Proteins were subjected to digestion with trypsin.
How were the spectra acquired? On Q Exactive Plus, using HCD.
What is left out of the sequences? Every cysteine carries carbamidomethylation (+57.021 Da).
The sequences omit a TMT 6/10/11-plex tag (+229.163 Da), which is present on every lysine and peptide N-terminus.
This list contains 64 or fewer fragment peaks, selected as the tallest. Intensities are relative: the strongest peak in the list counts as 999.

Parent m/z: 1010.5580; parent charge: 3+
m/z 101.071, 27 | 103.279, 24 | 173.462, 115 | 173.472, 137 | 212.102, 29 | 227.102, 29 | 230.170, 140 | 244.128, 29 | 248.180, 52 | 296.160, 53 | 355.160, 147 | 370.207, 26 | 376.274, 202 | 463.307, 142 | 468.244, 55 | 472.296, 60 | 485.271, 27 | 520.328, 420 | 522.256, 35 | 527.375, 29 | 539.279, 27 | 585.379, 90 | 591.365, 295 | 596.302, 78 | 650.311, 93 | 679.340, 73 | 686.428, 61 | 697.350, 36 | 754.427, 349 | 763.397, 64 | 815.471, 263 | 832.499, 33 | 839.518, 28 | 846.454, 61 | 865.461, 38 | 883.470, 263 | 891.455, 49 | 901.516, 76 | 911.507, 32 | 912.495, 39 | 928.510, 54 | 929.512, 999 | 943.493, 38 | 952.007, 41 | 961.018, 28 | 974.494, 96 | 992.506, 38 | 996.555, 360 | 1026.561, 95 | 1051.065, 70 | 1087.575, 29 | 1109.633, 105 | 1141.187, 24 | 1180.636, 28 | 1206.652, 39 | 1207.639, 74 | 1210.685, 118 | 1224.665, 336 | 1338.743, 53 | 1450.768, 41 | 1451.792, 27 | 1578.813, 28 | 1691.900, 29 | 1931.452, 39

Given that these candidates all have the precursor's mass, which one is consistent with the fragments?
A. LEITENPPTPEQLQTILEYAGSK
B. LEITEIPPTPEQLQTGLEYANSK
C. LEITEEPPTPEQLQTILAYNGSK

The answer is A.

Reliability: 90%
Fragment ions:
mz,ion
101.07,imm(Q)
212.10,internal-NP
227.10,internal-PE
230.17,whole tag
296.16,internal-PPT
355.16,internal-PEQ
370.21,internal-QLQ
376.27,y1
463.31,y2
468.24,internal-PEQL
472.30,b2
520.33,y3
522.26,internal-PPTPE
585.38,b3
591.37,y4
596.30,internal-PEQLQ
650.31,internal-PPTPEQ
686.43,b4
697.35,internal-PEQLQT
754.43,y5
815.47,b5
846.45,y13-NH3 2+
865.46,y6-H2O
883.47,y6
901.52,a6
911.51,b6-H2O
929.51,b6
996.56,y7
1026.56,b7
1051.07,y17 2+
1109.63,y8
1206.65,b9-H2O
1207.64,b9-NH3
1210.69,y9
1224.67,b9
1338.74,y10
1450.77,b11
1578.81,b12
1691.90,b13